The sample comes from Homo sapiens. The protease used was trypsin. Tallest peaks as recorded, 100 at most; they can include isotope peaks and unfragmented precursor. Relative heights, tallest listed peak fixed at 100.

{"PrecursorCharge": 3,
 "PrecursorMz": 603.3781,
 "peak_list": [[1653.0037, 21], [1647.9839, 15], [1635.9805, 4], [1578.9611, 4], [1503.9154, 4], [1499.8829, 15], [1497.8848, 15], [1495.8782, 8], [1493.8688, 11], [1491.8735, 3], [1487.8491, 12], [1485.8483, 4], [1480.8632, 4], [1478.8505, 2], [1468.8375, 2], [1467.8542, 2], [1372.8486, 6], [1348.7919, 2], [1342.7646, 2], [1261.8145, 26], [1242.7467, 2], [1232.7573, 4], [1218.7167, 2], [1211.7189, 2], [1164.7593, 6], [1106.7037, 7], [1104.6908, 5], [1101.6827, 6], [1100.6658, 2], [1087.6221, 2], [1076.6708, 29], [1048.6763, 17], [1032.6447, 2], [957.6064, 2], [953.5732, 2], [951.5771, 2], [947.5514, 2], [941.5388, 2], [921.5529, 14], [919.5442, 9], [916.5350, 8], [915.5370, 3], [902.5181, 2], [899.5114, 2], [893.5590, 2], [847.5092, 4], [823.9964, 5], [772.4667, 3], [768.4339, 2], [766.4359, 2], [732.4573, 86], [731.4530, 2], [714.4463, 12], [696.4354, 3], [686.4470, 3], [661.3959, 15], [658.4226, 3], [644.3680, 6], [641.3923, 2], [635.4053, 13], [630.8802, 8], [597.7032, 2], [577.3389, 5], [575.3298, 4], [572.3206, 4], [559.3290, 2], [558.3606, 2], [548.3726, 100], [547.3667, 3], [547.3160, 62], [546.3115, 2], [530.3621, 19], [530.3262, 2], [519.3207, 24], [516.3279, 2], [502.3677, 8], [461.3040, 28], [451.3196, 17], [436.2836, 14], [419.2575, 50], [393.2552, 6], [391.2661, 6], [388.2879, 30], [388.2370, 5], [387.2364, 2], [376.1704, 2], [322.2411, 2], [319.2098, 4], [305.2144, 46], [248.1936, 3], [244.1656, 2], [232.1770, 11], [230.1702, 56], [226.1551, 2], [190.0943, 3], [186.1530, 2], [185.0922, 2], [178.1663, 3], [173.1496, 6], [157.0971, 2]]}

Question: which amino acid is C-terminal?
K, lysine.

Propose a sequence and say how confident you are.
(+304.21)-NQPK(+304.21)PSPK(+304.21) (99%)

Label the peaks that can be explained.
internal-PS-CO at 157.0971, internal-PS at 185.0922, cleaved tag at 305.2144, a1 at 391.2661, b1 at 419.2575, y1 at 451.3196, a2 at 519.3207, b4-NH3++ at 530.3262, y2-H2O at 530.3621, b2 at 547.3160, y2 at 548.3726, p-NH3+++ at 597.7032, b6++ at 630.8802, y3 at 635.4053, b3 at 644.3680, internal-QPK(+304.21) at 658.4226, y4-H2O at 714.4463, y4 at 732.4573, a4 at 1048.6763, b4 at 1076.6708, y5 at 1164.7593, b6-H2O at 1242.7467, y6 at 1261.8145, y7-NH3 at 1372.8486

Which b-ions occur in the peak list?
b1, b2, b3, b4 and b6.

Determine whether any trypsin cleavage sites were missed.
Count: 0.

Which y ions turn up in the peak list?
y1, y2, y3, y4, y5 and y6.